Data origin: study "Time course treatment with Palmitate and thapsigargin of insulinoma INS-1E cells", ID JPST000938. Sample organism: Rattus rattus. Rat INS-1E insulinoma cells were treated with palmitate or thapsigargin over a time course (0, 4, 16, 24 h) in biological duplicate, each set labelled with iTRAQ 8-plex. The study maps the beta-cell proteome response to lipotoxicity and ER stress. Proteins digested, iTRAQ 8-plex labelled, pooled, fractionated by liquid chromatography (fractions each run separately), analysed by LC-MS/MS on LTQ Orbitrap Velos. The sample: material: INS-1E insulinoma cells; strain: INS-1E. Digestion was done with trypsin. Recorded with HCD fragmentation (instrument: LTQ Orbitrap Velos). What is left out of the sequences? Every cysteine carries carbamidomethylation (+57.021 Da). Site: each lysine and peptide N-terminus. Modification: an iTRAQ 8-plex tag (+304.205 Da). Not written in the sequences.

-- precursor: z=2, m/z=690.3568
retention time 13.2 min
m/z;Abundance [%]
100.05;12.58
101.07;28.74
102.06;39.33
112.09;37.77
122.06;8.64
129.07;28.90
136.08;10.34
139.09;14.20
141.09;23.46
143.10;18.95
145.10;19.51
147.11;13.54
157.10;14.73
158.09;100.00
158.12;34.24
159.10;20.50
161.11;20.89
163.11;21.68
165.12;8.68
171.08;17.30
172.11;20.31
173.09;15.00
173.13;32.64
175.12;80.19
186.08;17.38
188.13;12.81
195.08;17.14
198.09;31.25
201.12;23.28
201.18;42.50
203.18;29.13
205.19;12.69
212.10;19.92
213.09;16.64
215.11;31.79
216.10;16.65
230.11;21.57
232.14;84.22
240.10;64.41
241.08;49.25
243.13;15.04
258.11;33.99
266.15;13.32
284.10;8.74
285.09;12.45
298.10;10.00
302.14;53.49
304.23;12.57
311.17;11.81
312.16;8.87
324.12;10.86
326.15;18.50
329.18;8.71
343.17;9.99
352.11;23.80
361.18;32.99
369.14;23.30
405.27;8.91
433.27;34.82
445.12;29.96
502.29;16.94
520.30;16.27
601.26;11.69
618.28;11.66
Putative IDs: {"QSLEQEEGR": 0.99}
PTMs: only the fixed ones; Molecular formula: C49[13C]7H94N17[15N]O22; Precursor error: -0.3 ppm; Share of listed intensity explained: 35%; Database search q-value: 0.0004; Source protein: Apoptotic chromatin condensation inducer in the nucleus (Acin1, E9PST5); Position in protein: 551-559; Neutral mass: 1378.699 Da
Fragment matches: {"101.07": "Imm-Q", "102.06": "Imm-E", "112.09": "Imm-R-NH3", "158.09": "y1-NH3", "175.12": "y1", "215.11": "y2-NH3", "232.14": "y2", "343.17": "y3-H2O", "361.18": "y3", "405.27": "a1", "433.27": "b1", "502.29": "b2-H2O", "520.30": "b2", "601.26": "y5-NH3", "618.28": "y5"}